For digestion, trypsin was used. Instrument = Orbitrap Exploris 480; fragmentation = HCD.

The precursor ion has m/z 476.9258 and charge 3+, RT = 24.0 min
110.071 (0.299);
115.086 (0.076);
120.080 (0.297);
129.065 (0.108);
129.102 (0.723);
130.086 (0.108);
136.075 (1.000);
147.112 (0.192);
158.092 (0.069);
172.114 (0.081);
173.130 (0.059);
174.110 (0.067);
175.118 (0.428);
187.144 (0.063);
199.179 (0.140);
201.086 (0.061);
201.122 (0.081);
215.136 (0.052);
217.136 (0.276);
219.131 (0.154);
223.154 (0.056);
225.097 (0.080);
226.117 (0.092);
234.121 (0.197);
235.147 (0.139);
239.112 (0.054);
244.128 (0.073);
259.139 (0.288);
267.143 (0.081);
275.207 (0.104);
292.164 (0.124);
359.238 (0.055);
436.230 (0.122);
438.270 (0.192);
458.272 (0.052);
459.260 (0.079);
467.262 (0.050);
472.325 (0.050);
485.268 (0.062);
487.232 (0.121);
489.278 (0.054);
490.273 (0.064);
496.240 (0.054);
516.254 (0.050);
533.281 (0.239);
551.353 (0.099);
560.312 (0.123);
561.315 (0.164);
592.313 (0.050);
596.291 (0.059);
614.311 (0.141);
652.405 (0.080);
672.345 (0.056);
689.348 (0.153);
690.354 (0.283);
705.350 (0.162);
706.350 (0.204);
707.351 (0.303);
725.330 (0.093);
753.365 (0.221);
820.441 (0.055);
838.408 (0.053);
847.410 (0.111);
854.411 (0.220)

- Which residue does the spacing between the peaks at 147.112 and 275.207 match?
  For a gap of 128.095, the match is lysine (K), with residue mass 128.095.

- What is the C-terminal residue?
  The residue is lysine (K).

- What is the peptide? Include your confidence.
  #1 GADKIEYTIYKK [0.99]

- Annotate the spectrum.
  129.07 (b2+); 129.10 (y1-H2O+); 130.09 (y1-NH3+); 136.08 (immonium Y); 147.11 (y1+); 275.21 (y2+); 438.27 (y3+); 467.26 (b5-H2O+); 485.27 (b5+); 551.35 (y4+); 614.31 (b6+); 652.41 (y5+)

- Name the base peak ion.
  That peak, m/z 136.075, is immonium Y: the immonium ion of tyrosine.

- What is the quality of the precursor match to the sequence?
  A theoretical m/z of 476.9293 puts the error at -7.3 ppm.

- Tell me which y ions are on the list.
  y1, y2, y3, y4 and y5.

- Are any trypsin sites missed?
  Missed sites: 2, after K4 and K11.